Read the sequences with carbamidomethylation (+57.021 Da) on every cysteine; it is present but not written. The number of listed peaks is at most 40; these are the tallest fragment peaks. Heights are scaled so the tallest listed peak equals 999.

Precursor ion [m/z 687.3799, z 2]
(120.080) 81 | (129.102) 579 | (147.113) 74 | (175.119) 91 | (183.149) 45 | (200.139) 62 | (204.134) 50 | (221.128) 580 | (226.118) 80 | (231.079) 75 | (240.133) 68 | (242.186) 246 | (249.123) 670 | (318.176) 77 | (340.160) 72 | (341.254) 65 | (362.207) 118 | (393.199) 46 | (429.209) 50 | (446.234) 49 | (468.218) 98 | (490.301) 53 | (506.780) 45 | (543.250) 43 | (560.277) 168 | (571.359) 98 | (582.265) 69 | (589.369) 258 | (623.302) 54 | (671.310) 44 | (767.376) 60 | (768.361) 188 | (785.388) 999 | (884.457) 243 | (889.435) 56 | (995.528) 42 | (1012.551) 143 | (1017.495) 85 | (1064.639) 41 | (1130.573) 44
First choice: TFIKVPQNQNGK, confident, 99%
Modified residues: none | Share of listed intensity explained: 89% | Bonds covered: 9 of 11 | Taxon: Homo sapiens | Stretches of unproven order: T1-F2, P6-Q7
Annotation: 147.113 y1, 204.134 y2, 318.176 y3, 446.234 y4, 560.277 y5, 785.388 y7, 393.199 y7^2+, 884.457 y8, 1012.551 y9, 506.780 y9^2+, 249.123 b2, 362.207 b3, 490.301 b4, 589.369 b5, 129.102 y1-18, 429.209 y4-17, 543.250 y5-17, 671.310 y6-17, 768.361 y7-17, 995.528 y9-17, 571.359 b5-18, 221.128 a2, 226.118 int PQ, 242.186 int IK, 340.160 int PQN, 341.254 int IKV, 468.218 int PQNQ, 582.265 int PQNQN, 120.080 imm(F)

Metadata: Taxon: Homo sapiens. Conditions of this sample: clinical group: histologically normal; time: fetal; material: testis; extract: basic reversed-phase peptide fractionation; method: basic reversed-phase fractionation, LTQ Orbitrap Elite; fraction: 07. The method of fragmentation was HCD.